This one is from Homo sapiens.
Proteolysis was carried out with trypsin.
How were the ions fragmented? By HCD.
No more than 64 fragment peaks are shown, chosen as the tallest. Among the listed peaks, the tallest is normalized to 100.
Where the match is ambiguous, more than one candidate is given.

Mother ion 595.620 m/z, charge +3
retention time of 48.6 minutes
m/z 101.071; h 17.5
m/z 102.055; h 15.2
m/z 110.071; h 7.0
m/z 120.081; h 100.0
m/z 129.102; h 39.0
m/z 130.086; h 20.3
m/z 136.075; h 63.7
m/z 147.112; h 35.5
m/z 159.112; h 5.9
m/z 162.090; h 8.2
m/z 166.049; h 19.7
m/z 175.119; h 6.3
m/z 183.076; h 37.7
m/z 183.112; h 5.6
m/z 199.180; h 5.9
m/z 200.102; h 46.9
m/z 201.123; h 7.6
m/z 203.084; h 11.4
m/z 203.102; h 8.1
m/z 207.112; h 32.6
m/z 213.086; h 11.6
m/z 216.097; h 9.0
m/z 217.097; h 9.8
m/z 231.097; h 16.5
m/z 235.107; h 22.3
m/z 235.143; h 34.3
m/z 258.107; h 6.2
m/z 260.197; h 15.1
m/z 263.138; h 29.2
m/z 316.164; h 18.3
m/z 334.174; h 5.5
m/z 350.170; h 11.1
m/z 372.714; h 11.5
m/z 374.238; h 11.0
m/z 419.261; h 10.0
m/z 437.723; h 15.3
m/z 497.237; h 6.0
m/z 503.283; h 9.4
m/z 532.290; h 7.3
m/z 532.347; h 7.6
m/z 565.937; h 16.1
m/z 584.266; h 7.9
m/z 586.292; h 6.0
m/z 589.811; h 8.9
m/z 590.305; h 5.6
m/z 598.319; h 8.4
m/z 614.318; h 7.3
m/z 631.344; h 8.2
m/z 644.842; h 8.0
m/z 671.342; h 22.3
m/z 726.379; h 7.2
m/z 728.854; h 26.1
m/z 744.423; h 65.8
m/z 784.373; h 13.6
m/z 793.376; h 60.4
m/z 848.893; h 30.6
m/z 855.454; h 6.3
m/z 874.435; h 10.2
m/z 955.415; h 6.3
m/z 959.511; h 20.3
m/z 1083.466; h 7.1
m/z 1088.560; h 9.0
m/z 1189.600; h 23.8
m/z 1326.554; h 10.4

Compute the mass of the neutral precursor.
The m/z less the proton mass (1.00728), all multiplied by 3, is 1783.838 Da.

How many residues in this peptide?
The peptide is 14 residues long.

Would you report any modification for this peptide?
No, nothing to report.

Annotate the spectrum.
y6 744.423
immonium Y 136.075
y12^2 793.376
b2 200.102
y1-H2O 129.102
b2-NH3 183.076
y1 147.112
y13-NH3^2 848.893
y11^2 728.854
y10^2 671.342
y1-NH3 130.086
immonium Q 101.071
immonium E 102.055
y2 260.197
y12-H2O^2 784.373
y6^2 372.714
y3 374.238
y4 503.283
y9^2 589.811
y5 631.344
y5-NH3 614.318
int. QE 258.107

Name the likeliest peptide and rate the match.
AQEDYDRYIQENLK
Est. probability: 99%
Probable second peptide in the scan: FSVYVTESQPDLSGKK, charge 3, m/z 595.64; its peaks: b2 235.107, b3 334.174, y4 419.261, b4 497.237, y5 532.347, y9 959.511, y10 1088.560, y11 1189.600